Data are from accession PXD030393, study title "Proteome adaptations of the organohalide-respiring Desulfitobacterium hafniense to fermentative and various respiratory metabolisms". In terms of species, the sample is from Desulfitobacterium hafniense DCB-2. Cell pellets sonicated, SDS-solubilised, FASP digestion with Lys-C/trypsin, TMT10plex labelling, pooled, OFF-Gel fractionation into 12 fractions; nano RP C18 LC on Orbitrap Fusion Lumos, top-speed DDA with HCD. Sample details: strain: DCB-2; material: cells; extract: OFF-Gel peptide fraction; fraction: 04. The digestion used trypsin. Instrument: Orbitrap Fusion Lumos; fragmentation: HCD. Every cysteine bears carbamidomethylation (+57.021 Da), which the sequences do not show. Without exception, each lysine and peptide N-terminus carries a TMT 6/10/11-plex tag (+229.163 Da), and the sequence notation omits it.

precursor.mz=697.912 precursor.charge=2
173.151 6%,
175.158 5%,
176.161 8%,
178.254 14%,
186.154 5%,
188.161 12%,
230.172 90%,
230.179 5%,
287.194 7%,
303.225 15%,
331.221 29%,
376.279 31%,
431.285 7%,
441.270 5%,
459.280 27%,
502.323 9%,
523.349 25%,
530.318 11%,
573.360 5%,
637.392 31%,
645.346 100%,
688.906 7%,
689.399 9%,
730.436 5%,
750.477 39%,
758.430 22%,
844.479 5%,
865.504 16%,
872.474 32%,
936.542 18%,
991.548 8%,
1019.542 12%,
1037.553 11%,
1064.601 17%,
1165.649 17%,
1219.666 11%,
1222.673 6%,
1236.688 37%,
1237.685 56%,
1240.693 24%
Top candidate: TQADINFK
Confidence: 99%
Formula: C57[13C]8H105N13[15N]2O18
Calculated mass: 1393.7971 Da
Matched intensity: 71%
Bond coverage: 7 of 7
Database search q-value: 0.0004
Protein match: Outer membrane efflux protein (Dhaf_4480, B8FWI3)
Residues: 340-347
Organism: Desulfitobacterium hafniense
Stretches of unproven order: none
Fragment assignments: 230.172 [tag ion], 303.225 [a1], 331.221 [b1], 376.279 [y1], 431.285 [a2], 441.270 [b2-18], 459.280 [b2], 502.323 [a3], 523.349 [y2], 530.318 [b3], 637.392 [y3], 645.346 [b4], 688.906 [precursor-18(2+)], 689.399 [precursor-17(2+)], 730.436 [a5], 750.477 [y4], 758.430 [b5], 844.479 [a6], 865.504 [y5], 872.474 [b6], 936.542 [y6], 991.548 [a7], 1019.542 [b7], 1064.601 [y7]